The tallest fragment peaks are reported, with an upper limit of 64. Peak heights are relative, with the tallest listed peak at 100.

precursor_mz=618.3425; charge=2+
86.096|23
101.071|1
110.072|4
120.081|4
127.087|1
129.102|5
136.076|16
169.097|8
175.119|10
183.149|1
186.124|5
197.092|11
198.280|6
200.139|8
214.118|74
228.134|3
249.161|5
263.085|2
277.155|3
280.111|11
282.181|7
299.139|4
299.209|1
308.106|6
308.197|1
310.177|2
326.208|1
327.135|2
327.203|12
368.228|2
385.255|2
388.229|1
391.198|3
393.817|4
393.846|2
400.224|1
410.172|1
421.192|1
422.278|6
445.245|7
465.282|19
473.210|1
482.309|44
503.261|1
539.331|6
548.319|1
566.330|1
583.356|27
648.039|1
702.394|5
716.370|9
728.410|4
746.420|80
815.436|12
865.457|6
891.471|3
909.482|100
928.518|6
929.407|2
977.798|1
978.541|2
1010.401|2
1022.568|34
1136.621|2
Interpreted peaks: 175.119 y1 +R, 385.255 y3 +PI, 482.309 y4 +P, 583.356 y5 +T, 746.420 y6 +Y, 909.482 y7 +Y, 1022.568 y8 +I, 214.118 b2 +VN, 327.203 b3 +I, 368.228 y3-NH3, 465.282 y4-NH3, 566.330 y5-NH3, 728.410 y6-H2O, 891.471 y7-H2O, 197.092 b2-NH3, 310.177 b3-NH3, 186.124 a2, 299.209 a3, 200.139 int NI-CO, 228.134 int NI, 249.161 int IY-CO, 277.155 int IY, 299.139 int YY-CO, 308.197 int PPI, 327.135 int YY, 391.198 int NIY, 86.096 immonium L/I, 136.076 immonium Y
First choice: VNIYYTPPIR 99%
Molecular formula: C59H90N14O15
Theoretical neutral mass: 1234.6710 Da
Share of listed intensity explained: 79%
Bonds covered: 7 of 9
Further peaks fit a co-eluting peptide: C(cam)FIVNVDNVR (2+, m/z 618.31): 308.106 b2, 388.229 y3, 421.192 b3, 716.370 y6, 815.436 y7, 928.518 y8

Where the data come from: Sample species: Schistosoma mansoni. Recorded for this sample: material: esophageal fragment; time: adult, 45 days after mouse infection. Proteins were cut into peptides with trypsin.